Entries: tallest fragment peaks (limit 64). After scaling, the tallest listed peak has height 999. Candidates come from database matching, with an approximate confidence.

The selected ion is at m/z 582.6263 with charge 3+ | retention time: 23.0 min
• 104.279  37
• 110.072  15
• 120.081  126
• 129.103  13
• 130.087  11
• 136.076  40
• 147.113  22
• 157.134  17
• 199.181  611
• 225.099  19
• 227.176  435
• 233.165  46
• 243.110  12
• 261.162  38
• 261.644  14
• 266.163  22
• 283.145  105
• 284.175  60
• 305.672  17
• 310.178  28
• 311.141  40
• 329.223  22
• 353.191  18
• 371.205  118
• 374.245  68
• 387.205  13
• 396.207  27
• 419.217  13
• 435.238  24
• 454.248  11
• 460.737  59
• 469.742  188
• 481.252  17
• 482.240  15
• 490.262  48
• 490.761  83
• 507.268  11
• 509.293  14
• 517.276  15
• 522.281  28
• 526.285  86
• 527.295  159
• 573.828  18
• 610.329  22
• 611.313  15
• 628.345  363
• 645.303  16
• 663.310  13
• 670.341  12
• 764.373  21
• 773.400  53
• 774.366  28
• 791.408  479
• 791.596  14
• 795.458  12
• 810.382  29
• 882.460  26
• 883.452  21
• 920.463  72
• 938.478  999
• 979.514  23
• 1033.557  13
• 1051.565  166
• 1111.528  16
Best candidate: RIDHLSDTEMLPYR
How sure: more likely than not
Neutral mass: 1744.857 Da
Matched peaks:
- 110.07: immonium H
- 136.08: immonium Y
- 261.64: b4 2+
- 353.19: b6-NH3 2+
- 419.22: b7 2+
- 435.24: y3
- 460.74: b8-H2O 2+
- 469.74: b8 2+
- 522.28: b4
- 920.46: b8-H2O
- 938.48: b8
- 1111.53: y9
Further peaks fit a co-eluting peptide: ILFYTGVSHK/2 at m/z 582.83, with y1 147.11, b2 227.18, y2 284.18, y3 371.21, b3 374.25, y5 527.30, y6 628.35, y7 791.41, y9 1051.57

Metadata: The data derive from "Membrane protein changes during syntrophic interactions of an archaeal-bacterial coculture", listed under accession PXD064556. The study's record names Nitratidesulfovibrio vulgaris str. Hildenborough and Methanococcus maripaludis S2. Sample conditions: material: whole cells; medium: CCMA medium, anaerobic, 37 °C; time: stationary phase. The peptides result from digestion with trypsin. MS instrument: Orbitrap Exploris 480 | fragmentation: HCD.